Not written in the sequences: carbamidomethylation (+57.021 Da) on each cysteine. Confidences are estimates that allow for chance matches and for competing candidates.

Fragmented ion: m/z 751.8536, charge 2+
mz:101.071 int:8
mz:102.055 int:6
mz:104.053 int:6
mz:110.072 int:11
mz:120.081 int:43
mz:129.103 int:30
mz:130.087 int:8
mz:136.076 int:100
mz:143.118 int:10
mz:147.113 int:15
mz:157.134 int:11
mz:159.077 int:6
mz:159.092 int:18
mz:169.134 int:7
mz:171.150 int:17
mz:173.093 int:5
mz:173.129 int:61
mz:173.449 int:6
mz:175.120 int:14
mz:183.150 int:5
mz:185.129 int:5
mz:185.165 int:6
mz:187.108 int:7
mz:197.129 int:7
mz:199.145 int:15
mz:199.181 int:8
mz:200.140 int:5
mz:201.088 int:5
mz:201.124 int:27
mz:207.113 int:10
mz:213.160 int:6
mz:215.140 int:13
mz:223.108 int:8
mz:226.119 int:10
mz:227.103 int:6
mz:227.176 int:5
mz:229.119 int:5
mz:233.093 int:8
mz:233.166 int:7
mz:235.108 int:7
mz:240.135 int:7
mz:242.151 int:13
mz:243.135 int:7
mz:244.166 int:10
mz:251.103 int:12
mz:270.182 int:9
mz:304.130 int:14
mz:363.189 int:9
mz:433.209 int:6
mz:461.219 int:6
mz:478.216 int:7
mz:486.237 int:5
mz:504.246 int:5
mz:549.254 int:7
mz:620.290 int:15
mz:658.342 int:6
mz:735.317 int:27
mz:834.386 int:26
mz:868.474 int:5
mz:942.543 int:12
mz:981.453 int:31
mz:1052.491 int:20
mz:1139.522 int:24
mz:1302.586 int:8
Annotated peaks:
- 147.113: y1 +K
- 363.189: y3 +SE
- 478.216: y4 +D
- 549.254: y5 +A
- 620.290: y6 +A
- 735.317: y7 +D
- 834.386: y8 +V
- 981.453: y9 +F
- 1052.491: y10 +A
- 1139.522: y11 +S
- 1302.586: y12 +Y
- 201.124: b2 +SL
- 129.103: y1-H2O
- 130.087: y1-NH3
- 433.209: b4-H2O
- 504.246: b5-H2O
- 173.129: a2
- 159.077: internal-SA
- 223.108: internal-YS-CO
- 233.093: internal-YS-H2O
- 251.103: internal-YS
- 102.055: immonium E
- 120.081: immonium F
- 136.076: immonium Y
Assignment: SLYSAFVDAADSEK (very high)
Elemental formula: C66H99N15O25
Precursor mass error: -0.7 ppm
Share of listed intensity explained: 60%
Bond coverage: 11 of 13
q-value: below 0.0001
Residues whose order the peaks leave open: S1-L2, S12-E13

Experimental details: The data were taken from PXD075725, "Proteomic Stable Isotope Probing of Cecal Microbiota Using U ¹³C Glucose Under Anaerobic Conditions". Proteins extracted from anaerobic cultures, FASP trypsin digestion (30 kDa filters), desalted; 1 µg peptides on XSelect CSH C18 nanoLC, 90 min gradient, Orbitrap Fusion DDA, HCD MS2 at 30,000 resolution, 5 m/z isolation window. Enzyme: trypsin. Spectra were recorded on Orbitrap Fusion Lumos using HCD fragmentation.